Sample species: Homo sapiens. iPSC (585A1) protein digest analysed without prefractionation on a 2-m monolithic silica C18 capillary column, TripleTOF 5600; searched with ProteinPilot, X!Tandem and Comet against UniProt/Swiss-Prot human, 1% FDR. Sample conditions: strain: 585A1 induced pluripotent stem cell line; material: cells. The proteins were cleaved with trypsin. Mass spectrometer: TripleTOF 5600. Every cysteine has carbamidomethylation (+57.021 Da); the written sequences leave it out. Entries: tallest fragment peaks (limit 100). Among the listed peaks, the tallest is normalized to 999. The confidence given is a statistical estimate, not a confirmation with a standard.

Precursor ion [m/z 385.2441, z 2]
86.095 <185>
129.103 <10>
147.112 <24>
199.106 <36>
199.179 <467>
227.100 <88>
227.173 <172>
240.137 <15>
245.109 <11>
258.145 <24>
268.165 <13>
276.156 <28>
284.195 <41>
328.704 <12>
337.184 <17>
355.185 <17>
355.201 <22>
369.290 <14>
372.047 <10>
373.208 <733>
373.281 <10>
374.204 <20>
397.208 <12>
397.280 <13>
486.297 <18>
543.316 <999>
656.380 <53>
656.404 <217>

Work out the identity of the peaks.
147.112 [y1 +K], 276.156 [y2 +E], 373.208 [y3 +P], 486.297 [y4 +I], 543.316 [y5 +G], 656.404 [y6 +I], 328.704 [y6^2+], 227.173 [b2 +LI], 284.195 [b3 +G], 397.280 [b4 +I], 129.103 [y1-18], 258.145 [y2-18], 355.201 [y3-18], 199.179 [a2], 268.165 [int GIP], 397.208 [int GIPE], 86.095 [imm L/I]

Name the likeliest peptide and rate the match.
LIGIPEK
Match probability: 99%

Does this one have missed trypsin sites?
None were missed.

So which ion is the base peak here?
For m/z 543.316, the assignment is y5: the last 5 residues (GIPEK), charge 1+.

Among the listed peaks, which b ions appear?
b2, b3 and b4.

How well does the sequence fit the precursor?
The calculated value is m/z 385.2445, and the resulting error is -1.2 ppm.